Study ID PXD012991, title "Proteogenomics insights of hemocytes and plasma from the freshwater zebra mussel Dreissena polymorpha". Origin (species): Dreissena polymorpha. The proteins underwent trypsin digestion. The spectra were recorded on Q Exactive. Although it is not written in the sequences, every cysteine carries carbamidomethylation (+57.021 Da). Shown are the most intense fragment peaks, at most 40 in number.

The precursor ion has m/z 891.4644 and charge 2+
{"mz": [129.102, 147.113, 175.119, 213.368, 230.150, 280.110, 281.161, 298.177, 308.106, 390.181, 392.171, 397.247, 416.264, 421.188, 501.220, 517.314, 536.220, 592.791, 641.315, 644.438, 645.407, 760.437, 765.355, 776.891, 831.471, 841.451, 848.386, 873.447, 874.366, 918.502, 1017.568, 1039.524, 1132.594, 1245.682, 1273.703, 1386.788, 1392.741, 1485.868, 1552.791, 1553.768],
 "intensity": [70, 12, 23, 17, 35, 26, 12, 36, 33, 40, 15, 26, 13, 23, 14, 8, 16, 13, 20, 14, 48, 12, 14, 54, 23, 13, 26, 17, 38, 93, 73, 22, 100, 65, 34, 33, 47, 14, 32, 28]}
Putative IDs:
  TKCFLDVSADKTALGR (0.99)
Calculated monoisotopic mass: 1780.9142 Da
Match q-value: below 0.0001
Protein match: Peptidyl-prolyl cis-trans isomerase (DPMN_034982, A0A9D4RLG6)
Location: 4-19
Species: Dreissena polymorpha
Order taken from the database: T1-K2, A13-G15
Assignments: 175.119: y1; 230.150: b2; 280.110: internal CF-28; 308.106: internal CF; 390.181: b3; 416.264: y4; 421.188: internal CFL; 517.314: y5; 536.220: internal CFLD; 645.407: y6; 760.437: y7; 765.355: b6; 776.891: y14^2; 831.471: y8; 918.502: y9; 1017.568: y10; 1132.594: y11; 1245.682: y12; 1392.741: y13; 1552.791: y14